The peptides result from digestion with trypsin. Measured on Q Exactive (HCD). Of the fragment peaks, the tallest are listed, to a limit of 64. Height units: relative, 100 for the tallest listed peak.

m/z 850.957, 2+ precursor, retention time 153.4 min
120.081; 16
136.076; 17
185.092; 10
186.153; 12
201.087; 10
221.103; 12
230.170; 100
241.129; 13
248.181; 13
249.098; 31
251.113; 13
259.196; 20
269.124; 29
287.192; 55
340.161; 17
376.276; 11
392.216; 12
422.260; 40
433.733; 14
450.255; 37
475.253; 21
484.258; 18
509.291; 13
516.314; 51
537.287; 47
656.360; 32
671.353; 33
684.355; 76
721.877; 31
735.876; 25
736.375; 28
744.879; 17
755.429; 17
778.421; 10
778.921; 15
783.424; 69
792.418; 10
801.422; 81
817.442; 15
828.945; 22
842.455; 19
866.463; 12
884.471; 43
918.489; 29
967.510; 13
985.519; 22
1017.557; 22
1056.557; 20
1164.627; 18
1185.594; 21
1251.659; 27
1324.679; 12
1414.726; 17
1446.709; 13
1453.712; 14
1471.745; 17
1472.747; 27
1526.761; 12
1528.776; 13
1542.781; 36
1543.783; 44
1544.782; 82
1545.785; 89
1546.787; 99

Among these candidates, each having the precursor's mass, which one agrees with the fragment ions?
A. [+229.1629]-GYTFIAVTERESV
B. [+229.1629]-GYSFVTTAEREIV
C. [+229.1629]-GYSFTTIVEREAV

Answer: B
b and y ion matches: 5 for A, 19 for B and 10 for C.

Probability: 0.99
Ion assignments: Imm-F 120.08, Imm-Y 136.08, int(AE) 201.09, cleaved tag 230.17, a1 259.20, b1 287.19, a2 422.26, b2 450.26, y4 516.31, b3 537.29, a4 656.36, b10^2 671.35, b4 684.36, b11^2 735.88, b11^2 iso1 736.38, a5 755.43, b5 783.42, b12^2 792.42, y7 817.44, b6-H2O 866.46, b6 884.47, y8 918.49, b7-H2O 967.51, b7 985.52, y9 1017.56, b8 1056.56, y10 1164.63, b9 1185.59, y11 1251.66, b10-NH3 1324.68, y12 1414.73, b11-NH3 1453.71